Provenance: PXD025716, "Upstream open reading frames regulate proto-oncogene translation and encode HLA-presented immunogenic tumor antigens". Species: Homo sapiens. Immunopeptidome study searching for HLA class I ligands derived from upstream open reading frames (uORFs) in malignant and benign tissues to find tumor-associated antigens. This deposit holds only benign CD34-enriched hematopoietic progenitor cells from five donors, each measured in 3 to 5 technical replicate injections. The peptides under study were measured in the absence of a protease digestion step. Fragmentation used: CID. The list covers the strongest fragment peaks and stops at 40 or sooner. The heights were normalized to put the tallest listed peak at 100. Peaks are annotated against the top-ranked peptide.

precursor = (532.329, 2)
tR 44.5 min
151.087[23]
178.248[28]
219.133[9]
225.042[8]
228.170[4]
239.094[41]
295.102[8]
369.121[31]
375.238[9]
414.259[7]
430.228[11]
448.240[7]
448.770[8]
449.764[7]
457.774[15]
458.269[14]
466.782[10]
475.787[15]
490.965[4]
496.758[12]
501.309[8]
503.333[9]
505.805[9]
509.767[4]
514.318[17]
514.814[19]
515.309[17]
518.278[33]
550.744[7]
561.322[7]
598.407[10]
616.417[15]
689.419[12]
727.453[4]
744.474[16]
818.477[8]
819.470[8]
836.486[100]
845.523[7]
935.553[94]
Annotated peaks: 219.133 y(2); 448.240 y(4); 561.322 y(5); 689.419 y(6); 836.486 y(7); 935.553 y(8); 228.170 b(2); 375.238 b(3); 503.333 b(4); 616.417 b(5); 744.474 b(6); 845.523 b(7); 466.782 b(8) 2+; 430.228 y(4)-H2O; 818.477 y(7)-H2O; 598.407 b(5)-H2O; 727.453 b(6)-NH3; 414.259 b(7)-H2O 2+; 457.774 b(8)-H2O 2+; 458.269 b(8)-NH3 2+
Suggested sequence: KVFKLQTSL - high
Formula: C50H86N12O13 | Bond coverage: 8 of 8 | From protein: DNA topoisomerase 2-alpha (TOP2A, P11388) | Observed mass: 1062.643 Da